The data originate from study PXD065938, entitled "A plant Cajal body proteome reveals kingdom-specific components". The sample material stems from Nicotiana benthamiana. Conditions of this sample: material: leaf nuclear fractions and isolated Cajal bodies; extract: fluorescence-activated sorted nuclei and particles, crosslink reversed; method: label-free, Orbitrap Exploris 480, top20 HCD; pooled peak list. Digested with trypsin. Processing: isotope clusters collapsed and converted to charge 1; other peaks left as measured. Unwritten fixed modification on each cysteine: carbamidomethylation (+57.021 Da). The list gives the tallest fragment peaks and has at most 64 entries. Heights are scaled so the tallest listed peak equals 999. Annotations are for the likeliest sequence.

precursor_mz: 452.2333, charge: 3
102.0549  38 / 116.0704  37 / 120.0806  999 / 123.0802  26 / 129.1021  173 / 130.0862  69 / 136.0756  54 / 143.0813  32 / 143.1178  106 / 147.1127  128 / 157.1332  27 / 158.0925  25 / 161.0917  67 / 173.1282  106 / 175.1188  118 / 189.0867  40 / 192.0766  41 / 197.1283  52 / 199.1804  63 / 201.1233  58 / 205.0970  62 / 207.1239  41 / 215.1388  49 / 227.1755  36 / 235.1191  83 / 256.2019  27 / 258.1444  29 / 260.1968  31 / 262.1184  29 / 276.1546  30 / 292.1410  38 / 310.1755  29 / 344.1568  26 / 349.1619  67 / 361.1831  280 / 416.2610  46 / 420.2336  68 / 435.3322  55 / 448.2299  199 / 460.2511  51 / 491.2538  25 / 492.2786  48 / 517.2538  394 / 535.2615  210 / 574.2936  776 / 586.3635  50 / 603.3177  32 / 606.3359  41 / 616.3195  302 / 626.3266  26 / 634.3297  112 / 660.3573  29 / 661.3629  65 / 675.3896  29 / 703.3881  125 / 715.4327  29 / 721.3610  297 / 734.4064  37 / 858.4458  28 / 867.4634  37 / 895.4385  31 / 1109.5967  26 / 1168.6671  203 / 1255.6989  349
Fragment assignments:
120.0806  immonium F
574.2936  y6
517.2538  b6-H2O
616.3195  b7-H2O
721.3610  y7
361.1831  y3
535.2615  b6
448.2299  b5
175.1188  y1
634.3297  b7
235.1191  b2
420.2336  a5
349.1619  b4
205.0970  internal-FG
460.2511  y4
606.3359  a7
207.1239  a2
102.0549  immonium E
292.1410  b3
895.4385  b10
262.1184  internal-FGG
344.1568  y3-NH3
158.0925  y1-NH3
Potential peptides:
1. (+26)-AHGGVSVFGGVGER, probability 0.85
2. something unlisted, probability 0.15
Modifications: an acetaldehyde adduct on the N-terminus | Matched intensity: 63% | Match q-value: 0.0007 | Measured neutral mass: 1353.678 Da